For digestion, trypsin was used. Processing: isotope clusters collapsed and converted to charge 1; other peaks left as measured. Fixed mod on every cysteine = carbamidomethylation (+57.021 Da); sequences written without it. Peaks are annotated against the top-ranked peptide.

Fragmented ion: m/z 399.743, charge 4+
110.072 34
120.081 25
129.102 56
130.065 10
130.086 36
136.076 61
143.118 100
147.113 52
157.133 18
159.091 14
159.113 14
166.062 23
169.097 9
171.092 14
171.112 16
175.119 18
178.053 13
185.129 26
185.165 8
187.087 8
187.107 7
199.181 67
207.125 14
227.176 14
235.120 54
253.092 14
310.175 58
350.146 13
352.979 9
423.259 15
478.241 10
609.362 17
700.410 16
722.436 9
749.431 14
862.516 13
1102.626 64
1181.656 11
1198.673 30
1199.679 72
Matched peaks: y1 +K (147.113) | y2 +Y (310.175) | y3 +L (423.259) | y5 +SV (609.362) | y9 (1102.626) | y10 +P (1199.679) | b2 +LI (227.176) | y1-18 (129.102) | y1-17 (130.086) | a2 (199.181) | internal AV-28 (143.118) | internal IA-28 (157.133) | internal SV-28 (159.113) | internal SV-18 (169.097) | internal AV (171.112) | internal IA (185.129) | internal SV (187.107) | internal PH-28 (207.125) | internal PH (235.120) | internal HD (253.092) | internal PHD (350.146) | internal PHDK (478.241) | imm. H (110.072) | imm. Y (136.076)
What it could be:
- LIAVPHDKLSVLYK (firm)
Formula: C76H126N18O19
Theoretical neutral mass: 1594.9447 Da
Bonds covered: 7 of 13
Observed mass: 1594.943 Da
Order taken from the database: A3-V4, H6-L9, S10-V11